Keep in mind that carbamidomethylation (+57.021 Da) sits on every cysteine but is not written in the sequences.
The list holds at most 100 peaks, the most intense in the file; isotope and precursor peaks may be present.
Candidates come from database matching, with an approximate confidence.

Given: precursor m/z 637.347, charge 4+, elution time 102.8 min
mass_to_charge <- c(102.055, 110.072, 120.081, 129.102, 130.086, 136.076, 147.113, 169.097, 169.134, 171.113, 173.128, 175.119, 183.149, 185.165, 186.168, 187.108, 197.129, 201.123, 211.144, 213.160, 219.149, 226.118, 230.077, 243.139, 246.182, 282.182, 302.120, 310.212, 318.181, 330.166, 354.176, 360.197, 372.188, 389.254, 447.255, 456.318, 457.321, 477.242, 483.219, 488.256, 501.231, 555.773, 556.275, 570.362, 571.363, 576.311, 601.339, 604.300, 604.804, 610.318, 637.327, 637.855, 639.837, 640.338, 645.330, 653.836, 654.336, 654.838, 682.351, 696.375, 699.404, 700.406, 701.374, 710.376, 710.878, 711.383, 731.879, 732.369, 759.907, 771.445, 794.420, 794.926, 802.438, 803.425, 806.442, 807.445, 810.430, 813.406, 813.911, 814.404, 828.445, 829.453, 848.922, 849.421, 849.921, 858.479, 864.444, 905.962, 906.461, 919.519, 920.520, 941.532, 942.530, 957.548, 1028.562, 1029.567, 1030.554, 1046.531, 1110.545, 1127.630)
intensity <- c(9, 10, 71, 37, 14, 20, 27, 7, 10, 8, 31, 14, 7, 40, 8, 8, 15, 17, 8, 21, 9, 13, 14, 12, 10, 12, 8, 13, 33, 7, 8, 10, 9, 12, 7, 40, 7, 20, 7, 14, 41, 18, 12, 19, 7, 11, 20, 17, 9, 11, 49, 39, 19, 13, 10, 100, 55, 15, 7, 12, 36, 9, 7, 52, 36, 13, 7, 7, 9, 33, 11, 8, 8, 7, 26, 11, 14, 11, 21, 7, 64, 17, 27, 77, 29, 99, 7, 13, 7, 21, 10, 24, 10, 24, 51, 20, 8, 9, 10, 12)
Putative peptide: NKEEPPSKAEPVIVSLEENPLVK
Conf.: 0.99
Competing matches: n/a
Theoretical neutral mass: 2545.3639 Da
Intensity explained: 46%
Bonds covered: 14 of 22
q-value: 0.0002
From protein: Sodium/myo-inositol cotransporter 2 (Slc5a11, Q8K0E3)
Protein's organism: Mus musculus
Fragment matches: 102.055: imm(E); 129.102: y1-H2O; 130.086: y1-NH3; 147.113: y1; 226.118: b2-NH3; 246.182: y2; 310.212: PVI internal; 330.166: SLE internal; 354.176: b3-H2O; 372.188: b3; 456.318: y4; 457.321: y4+i; 483.219: b4-H2O; 501.231: b4; 555.773: b10^2; 556.275: b10^2+i; 570.362: y5; 571.363: y5+i; 604.300: b11^2; 604.804: b11^2+i; 610.318: PPSKAE internal; 653.836: b12^2; 654.336: b12^2+i; 654.838: b12^2+2i; 699.404: y6; 700.406: y6+i; 701.374: b13-H2O^2; 710.376: b13^2; 710.878: b13^2+i; 711.383: b13^2+2i; 759.907: b14^2; 794.420: b15-H2O^2; 794.926: b15-H2O^2+i; 803.425: b15^2; 810.430: y7-H2O; 828.445: y7; 829.453: y7+i; 941.532: y8; 942.530: y8+i; 1028.562: y9; 1029.567: y9+i; 1110.545: b10; 1127.630: y10
Probable co-eluting peptide: LGFVSGLIQQGR/2 at m/z 637.86, with 171.113: b2; 175.119: y1; 318.181: b3; 360.197: y3; 488.256: y4; 601.339: y5; 771.445: y7; 858.479: y8; 957.548: y9

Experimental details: Derived from Mus musculus. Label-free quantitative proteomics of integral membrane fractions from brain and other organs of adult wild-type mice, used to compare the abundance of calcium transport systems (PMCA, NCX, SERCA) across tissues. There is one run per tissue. The sample: genotype: wild type; material: intestine; extract: integral membrane fraction (carbonate-extracted); time: adult. Proteins were subjected to digestion with trypsin.